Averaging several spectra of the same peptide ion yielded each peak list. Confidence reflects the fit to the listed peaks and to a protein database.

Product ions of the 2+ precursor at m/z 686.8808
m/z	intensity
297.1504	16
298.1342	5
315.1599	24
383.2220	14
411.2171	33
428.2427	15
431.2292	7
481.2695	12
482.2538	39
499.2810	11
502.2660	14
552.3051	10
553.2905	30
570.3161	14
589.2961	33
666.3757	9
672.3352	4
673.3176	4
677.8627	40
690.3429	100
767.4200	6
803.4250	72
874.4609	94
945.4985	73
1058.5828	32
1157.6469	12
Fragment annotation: y3 +QQR at 431.2292, y4 +A at 502.2660, y5 +S at 589.2961, y6 +T at 690.3429, y7 +I at 803.4250, y8 +A at 874.4609, y9 +A at 945.4985, y10 +L at 1058.5828, y11 +V at 1157.6469, b3 +QSV at 315.1599, b4 +L at 428.2427, b5 +A at 499.2810, b6 +A at 570.3161, y6-H2O at 672.3352, y6-NH3 at 673.3176, b3-H2O at 297.1504, b3-NH3 at 298.1342, b4-NH3 at 411.2171, b5-H2O at 481.2695, b5-NH3 at 482.2538, b6-H2O at 552.3051, b6-NH3 at 553.2905, b7-NH3 at 666.3757, b8-NH3 at 767.4200, p-H2O++ at 677.8627
Candidate: QSVLAAITSAQQR, 0.99
Explained intensity: 98%
Cleavages seen: 9 of 12
Order not shown by the fragments: Q1-S2, Q11-R13

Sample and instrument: The origin of the sample is Zea mays. Fragmentation type: CID.